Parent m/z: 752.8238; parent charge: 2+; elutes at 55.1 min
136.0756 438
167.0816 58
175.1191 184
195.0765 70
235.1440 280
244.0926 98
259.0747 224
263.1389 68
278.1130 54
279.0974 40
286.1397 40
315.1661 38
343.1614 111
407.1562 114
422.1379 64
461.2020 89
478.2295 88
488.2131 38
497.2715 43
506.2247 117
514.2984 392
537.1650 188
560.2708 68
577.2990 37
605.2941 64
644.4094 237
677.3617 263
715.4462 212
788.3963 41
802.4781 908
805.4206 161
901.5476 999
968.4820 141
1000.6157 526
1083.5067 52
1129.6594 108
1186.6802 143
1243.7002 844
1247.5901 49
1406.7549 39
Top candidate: [Gln->pyro-Glu]-QM[Oxidation]YDYQYPIER (99%)
Modified residues: cyclisation to pyroglutamate on the N-terminus and oxidation on M2
Chemical formula: C68H93N15O22S
Calculated monoisotopic mass: 1503.6340 Da
Precursor error: -0.7 ppm
Share of listed intensity explained: 31%
Cleavages seen: 7 of 10
Source protein: Cytoplasmic filament protein A (cfpA, Q9RR47)
Stretches of unproven order: Q1-M2, P8-E10
Identified fragments: 175.12 y1 +R | 514.30 y4 +PIE | 677.36 y5 +Y | 805.42 y6 +Q | 968.48 y7 +Y | 1083.51 y8 +D | 259.07 b2 +[Gln->pyro-Glu]-QM[Oxidation] | 422.14 b3 +Y | 537.17 b4 +D | 497.27 y4-NH3 | 788.40 y6-NH3 | 195.08 b2-CH4SO | 407.16 internal-DYQ | 136.08 immonium Y
Likely co-fragmented peptide: VYGGEVVSAGSILVR/2 at m/z 753.42, with 263.14 b2 | 506.22 b5 | 605.29 b6 | 644.41 y6 | 715.45 y7 | 802.48 y8 | 901.55 y9 | 1000.62 y10 | 1129.66 y11 | 1186.68 y12 | 1243.70 y13 | 1406.75 y14

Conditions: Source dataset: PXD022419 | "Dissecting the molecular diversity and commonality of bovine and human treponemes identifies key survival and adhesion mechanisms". Sample conditions: organism: Treponema phagedenis; material: cell pellet. Enzyme used for proteolysis: trypsin. These spectra were measured on Q Exactive.